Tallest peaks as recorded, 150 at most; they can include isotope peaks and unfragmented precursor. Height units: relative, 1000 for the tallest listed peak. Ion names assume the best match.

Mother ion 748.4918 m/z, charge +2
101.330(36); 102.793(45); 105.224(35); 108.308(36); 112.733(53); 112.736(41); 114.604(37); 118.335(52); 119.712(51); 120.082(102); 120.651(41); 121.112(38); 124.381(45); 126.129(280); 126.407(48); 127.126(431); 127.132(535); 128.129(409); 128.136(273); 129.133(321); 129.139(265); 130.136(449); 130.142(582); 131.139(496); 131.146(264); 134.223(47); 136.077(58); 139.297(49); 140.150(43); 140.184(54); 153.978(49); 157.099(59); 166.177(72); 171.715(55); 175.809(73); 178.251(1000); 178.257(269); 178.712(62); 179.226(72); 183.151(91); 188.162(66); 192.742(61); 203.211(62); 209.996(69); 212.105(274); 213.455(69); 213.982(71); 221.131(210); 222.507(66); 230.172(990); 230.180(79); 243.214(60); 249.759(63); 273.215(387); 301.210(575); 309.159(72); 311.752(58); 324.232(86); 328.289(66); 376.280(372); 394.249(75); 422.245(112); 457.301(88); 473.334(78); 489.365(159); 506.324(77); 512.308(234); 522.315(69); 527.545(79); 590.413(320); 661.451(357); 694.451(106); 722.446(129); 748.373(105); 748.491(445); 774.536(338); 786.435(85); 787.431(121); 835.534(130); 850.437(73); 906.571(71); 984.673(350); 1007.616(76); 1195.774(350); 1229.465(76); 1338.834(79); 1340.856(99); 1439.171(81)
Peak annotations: 376.280 y1; 489.365 y2; 590.413 y3; 661.451 y4; 774.536 y5; 984.673 y7; 1195.774 y9; 301.210 b1; 512.308 b3; 722.446 b5; 835.534 b6; 906.571 b7; 1007.616 b8; 273.215 a1; 694.451 a5; 748.491 parent++; 309.159 internal-PNP; 324.232 internal-PIL; 422.245 internal-PNPI; 230.172 cleaved tag; 126.129 reporter ion; 127.126 reporter ion; 127.132 reporter ion; 128.129 reporter ion; 128.136 reporter ion; 129.133 reporter ion; 129.139 reporter ion; 130.136 reporter ion; 130.142 reporter ion; 131.139 reporter ion; 131.146 reporter ion
Best candidate: [+229.1629]-APNPILATLK[+229.1629]
Confidence in the match: high, 99%
Mods: a TMT 6/10/11-plex tag on the N-terminus and a TMT 6/10/11-plex tag on K10 | Monoisotopic mass: 1494.9539 Da | Protein match: NADH dehydrogenase (Quinone) (Dhaf_1397, B8FNS8) | Position in protein: 507-516 | Taxon: Desulfitobacterium hafniense | Neutral mass: 1494.969 Da | Order not fixed by the main ion series: P2-N3, P4-I5

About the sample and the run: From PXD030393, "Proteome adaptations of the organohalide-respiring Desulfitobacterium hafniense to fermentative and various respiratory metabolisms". Taxon: Desulfitobacterium hafniense DCB-2. Recorded for this sample: strain: DCB-2; material: cells; extract: OFF-Gel peptide fraction; fraction: 12. Enzyme used for proteolysis: trypsin. Peptides were fragmented with HCD and the spectra were recorded on Orbitrap Fusion Lumos.